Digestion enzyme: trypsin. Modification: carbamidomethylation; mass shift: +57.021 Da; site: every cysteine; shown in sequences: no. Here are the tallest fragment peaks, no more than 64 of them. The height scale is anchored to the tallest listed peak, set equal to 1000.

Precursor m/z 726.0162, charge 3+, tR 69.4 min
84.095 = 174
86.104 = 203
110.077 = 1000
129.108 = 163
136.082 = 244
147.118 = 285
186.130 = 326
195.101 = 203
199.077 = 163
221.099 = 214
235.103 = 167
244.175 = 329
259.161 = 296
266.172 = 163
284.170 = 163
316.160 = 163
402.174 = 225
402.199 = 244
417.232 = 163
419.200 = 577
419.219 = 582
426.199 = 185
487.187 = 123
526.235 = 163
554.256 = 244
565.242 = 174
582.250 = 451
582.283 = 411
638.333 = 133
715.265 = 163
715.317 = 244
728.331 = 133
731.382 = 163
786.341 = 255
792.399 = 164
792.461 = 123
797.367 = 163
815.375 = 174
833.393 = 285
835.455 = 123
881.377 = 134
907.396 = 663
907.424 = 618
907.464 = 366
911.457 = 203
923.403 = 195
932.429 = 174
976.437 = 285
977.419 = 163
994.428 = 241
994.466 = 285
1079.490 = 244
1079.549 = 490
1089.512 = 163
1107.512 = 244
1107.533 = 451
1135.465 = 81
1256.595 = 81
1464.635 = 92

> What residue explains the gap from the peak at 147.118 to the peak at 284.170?
Measured gap 137.052 versus residue mass 137.059: a match to histidine (H).

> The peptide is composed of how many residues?
18 amino acid residues.

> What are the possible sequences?
RFDYPIDSLHGYEIDAHK
Confidence: 0.99

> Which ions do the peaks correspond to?
129.11: a1
147.12: y1
284.17: y2
402.17: b3-NH3
419.20: b3
487.19: HGYE internal
526.24: y9-H2O++
554.26: b9++
565.24: b4-NH3
582.28: b4
792.40: b6
797.37: b13++
907.42: b7
911.46: b15++
932.43: y8
976.44: b8-H2O
977.42: b8-NH3
994.47: b8
1079.55: a9
1089.51: b9-H2O
1107.53: b9
1464.64: b12

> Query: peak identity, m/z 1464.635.
m/z 1464.635, ion b12, the first 12 residues (RFDYPIDSLHGY), charge 1+.

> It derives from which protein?
Guanosine polyphosphate pyrophosphohydrolase (AM496_00540, A0ABD4B7M0, Helicobacter pylori), residues 214 to 231; the same sequence is also encoded elsewhere (other genes: 17).